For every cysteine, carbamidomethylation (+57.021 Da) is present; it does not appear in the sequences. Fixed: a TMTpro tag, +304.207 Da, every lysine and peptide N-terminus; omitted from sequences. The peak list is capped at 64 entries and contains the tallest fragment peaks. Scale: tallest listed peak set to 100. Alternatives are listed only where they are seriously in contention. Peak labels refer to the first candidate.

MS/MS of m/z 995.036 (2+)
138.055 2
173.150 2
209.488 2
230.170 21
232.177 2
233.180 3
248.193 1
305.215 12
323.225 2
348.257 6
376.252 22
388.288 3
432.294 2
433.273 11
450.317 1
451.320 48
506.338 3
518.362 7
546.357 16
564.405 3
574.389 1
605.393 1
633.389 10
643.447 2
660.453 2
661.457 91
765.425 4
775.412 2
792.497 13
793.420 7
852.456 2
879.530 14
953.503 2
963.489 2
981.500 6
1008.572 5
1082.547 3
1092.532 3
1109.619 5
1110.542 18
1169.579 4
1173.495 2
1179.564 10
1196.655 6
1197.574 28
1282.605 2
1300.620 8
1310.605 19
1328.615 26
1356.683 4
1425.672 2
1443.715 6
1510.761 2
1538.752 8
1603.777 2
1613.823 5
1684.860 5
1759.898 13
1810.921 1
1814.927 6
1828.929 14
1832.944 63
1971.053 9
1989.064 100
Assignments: 451.320 -> y1 +K; 564.405 -> y2 +I; 661.457 -> y3 +P; 792.497 -> y4 +M; 879.530 -> y5 +S; 1008.572 -> y6 +E; 1109.619 -> y7 +T; 1196.655 -> y8 +S; 1356.683 -> y9 +C; 1443.715 -> y10 +S; 1613.823 -> y12 +GL; 376.252 -> b1 +A; 433.273 -> b2 +G; 546.357 -> b3 +L; 633.389 -> b4 +S; 793.420 -> b5 +C; 981.500 -> b7 +ST; 1110.542 -> b8 +E; 1197.574 -> b9 +S; 1328.615 -> b10 +M; 1425.672 -> b11 +P; 1538.752 -> b12 +I; 643.447 -> y3-18; 775.412 -> b5-18; 963.489 -> b7-18; 1092.532 -> b8-18; 1179.564 -> b9-18; 1310.605 -> b10-18; 348.257 -> a1; 518.362 -> a3; 605.393 -> a4; 765.425 -> a5; 953.503 -> a7; 1082.547 -> a8; 1169.579 -> a9; 1300.620 -> a10; 1510.761 -> a12; 1989.064 -> precursor; 305.215 -> intact tag
First choice: AGLSCSTESMPIK, 0.99
Molecular formula: C72[13C]14H147N17[15N]4O27S2 | Monoisotopic mass: 1988.0568 Da | Intensity explained: 76% | Bonds covered: 12 of 12 | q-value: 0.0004 | From protein: Eukaryotic translation initiation factor 2 subunit 1 (EIF2S1, A0A9F2NQ43) | Position in protein: 214-226 | Neutral mass: 1988.057 Da | Residues whose order the peaks leave open: none

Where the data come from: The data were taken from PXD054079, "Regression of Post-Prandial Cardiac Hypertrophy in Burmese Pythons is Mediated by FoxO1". Organism(s): Python bivittatus. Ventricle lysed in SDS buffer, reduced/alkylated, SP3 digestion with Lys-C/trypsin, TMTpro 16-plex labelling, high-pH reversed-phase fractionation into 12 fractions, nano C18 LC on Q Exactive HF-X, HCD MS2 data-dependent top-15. The digest was prepared with trypsin. The instrument in this experiment was Q Exactive HF-X. Multiply charged fragments may be listed at their singly charged m/z, since the data were charge-deconvoluted.